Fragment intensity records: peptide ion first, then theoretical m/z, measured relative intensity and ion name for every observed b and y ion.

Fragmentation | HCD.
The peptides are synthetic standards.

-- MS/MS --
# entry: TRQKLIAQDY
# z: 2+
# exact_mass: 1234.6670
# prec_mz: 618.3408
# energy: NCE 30
Product m/z    rel. int.      label
182.081        19             y1+
258.156        7              b2+
297.108        20             y2+
370.742        6              b6++
386.215        5              b3+
406.261        7              b7++
425.167        16             y3+
470.290        23             b8++
496.204        14             y4+
514.310        17             b4+
527.804        100            b9++
627.394        25             b5+
740.478        63             b6+
811.515        37             b7+
939.573        10             b8+
1054.600       2              b9+

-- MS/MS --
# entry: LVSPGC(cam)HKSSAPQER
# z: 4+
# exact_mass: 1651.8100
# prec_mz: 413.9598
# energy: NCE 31
Product m/z    rel. int.      label
175.119        16             y1+
213.160        25             b2+
265.140        60             y4++
300.192        3              b3+
300.659        3              y5++
304.162        19             y2+
432.220        37             y3+
451.738        8              y8++
451.882        71             y12+++
480.893        20             y13+++
520.268        16             y9++
529.273        100            y4+
600.310        16             y5+
628.794        47             y11++
677.320        58             y12++
687.342        24             y6+
720.836        7              y13++
774.374        42             y7+
902.469        12             y8+
1039.528       3              y9+

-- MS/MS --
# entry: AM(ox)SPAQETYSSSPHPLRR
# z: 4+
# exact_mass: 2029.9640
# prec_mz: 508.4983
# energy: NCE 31
Product m/z    rel. int.      label
175.119        17             y1+
219.080        11             b2+
259.161        1              y6+++
271.182        4              y4++
306.112        8              b3+
339.712        2              y5++
388.238        9              y6++
400.548        3              y10+++
403.165        6              b4+
431.754        9              y7++
434.230        2              y11+++
474.202        18             b5+
475.270        33             y8++
477.244        1              y12+++
518.786        96             y9++
541.357        6              y4+
600.318        100            y10++
602.260        9              b6+
650.841        57             y11++
715.363        34             y12++
731.303        5              b7+
779.392        3              y13++
814.911        3              y14++
832.351        2              b8+

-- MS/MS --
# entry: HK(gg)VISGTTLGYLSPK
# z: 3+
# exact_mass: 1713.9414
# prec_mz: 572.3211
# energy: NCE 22
Product m/z    rel. int.      label
147.113        3              y1+
244.166        8              y2+
331.198        11             y3+
368.709        2              b6++
389.229        8              y7++
419.233        8              b7++
439.753        10             y8++
444.282        5              y4+
469.756        22             b8++
490.277        6              y9++
526.298        23             b9++
554.809        12             b10++
592.357        5              b4+
607.345        12             y5+
636.341        6              b11++
664.366        100            y6+
679.389        6              b5+
692.883        5              b12++
736.410        10             b6+
777.451        27             y7+
837.458        8              b7+
878.498        13             y8+
938.505        12             b8+

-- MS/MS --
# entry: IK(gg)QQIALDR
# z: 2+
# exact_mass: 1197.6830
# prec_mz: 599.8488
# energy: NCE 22
Product m/z    rel. int.      label
175.119        13             y1+
290.146        13             y2+
356.229        45             b2+
403.230        13             y3+
422.238        2              y7++
474.267        34             y4+
484.288        16             b3+
543.307        47             y8++
587.351        14             y5+
612.346        9              b4+
715.410        24             y6+
725.430        26             b5+
796.468        8              b6+
843.468        100            y7+
909.552        11             b7+
1024.579       10             b8+

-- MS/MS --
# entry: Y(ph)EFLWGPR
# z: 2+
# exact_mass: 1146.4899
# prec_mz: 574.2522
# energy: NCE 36
Product m/z    rel. int.      label
175.119        16             y1+
272.172        14             y2+
329.193        84             y3+
373.080        86             b2+
515.273        100            y4+
520.148        16             b3+
628.357        56             y5+
775.425        80             y6+
819.311        1              b5+
904.468        10             y7+

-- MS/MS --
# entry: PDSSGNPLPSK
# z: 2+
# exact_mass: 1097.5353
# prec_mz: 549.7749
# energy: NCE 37
Product m/z    rel. int.      label
147.113        12             y1+
213.087        29             b2+
234.145        21             y2+
300.119        10             b3+
331.198        100            y3+
387.151        2              b4+
444.282        3              y4+
541.334        19             y5+
558.215        33             b6+
655.268        7              b7+
655.377        2              y6+
712.399        6              y7+
768.352        4              b8+
799.431        6              y8+
886.463        19             y9+
1001.490       23             y10+

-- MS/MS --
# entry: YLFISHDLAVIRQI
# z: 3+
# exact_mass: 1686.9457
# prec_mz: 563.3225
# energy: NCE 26
Product m/z    rel. int.      label
277.155        19             b2+
314.711        2              y5++
416.262        4              y3+
424.223        2              b3+
438.716        2              b7++
529.346        10             y4+
530.777        1              b9++
532.814        4              y9++
576.330        10             y10++
628.414        7              y5+
632.872        12             y11++
699.451        6              y6+
706.406        100            y12++
762.948        13             y13++
812.535        2              y7+
876.425        1              b7+
927.562        2              y8+
1060.546       3              b9+

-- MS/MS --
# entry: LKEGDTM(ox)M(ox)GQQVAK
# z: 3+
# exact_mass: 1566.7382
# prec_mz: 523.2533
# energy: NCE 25
Product m/z    rel. int.      label
147.113        51             y1+
218.150        84             y2+
242.186        63             b2+
315.682        4              y6++
317.218        29             y3+
322.666        4              b6++
371.229        12             b3+
389.200        59             y7++
396.184        53             b7++
428.250        10             b4+
445.277        33             y4+
462.717        43             y8++
469.702        35             b8++
498.212        10             b9++
513.241        49             y9++
543.277        24             b5+
562.242        12             b10++
570.755        14             y10++
573.336        22             y5+
599.266        8              y11++
626.271        18             b11++
630.357        100            y6+
644.325        18             b6+
663.787        55             y12++
675.805        14             b12++
711.324        8              b13++
727.834        45             y13++
777.392        69             y7+
791.360        20             b7+
924.428        2              y8+

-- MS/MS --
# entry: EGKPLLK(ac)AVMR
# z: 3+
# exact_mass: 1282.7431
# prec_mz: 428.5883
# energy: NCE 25
Product m/z    rel. int.      label
175.119        7              y1+
203.118        2              y3++
238.636        3              y4++
306.159        18             y2+
323.689        20             y5++
380.231        8              y6++
404.750        2              b7++
405.228        35             y3+
476.265        100            y4+
485.299        4              y8++
525.303        3              b5+
549.347        1              y9++
577.858        3              y10++
646.370        36             y5+
759.455        2              y6+
969.591        1              y8+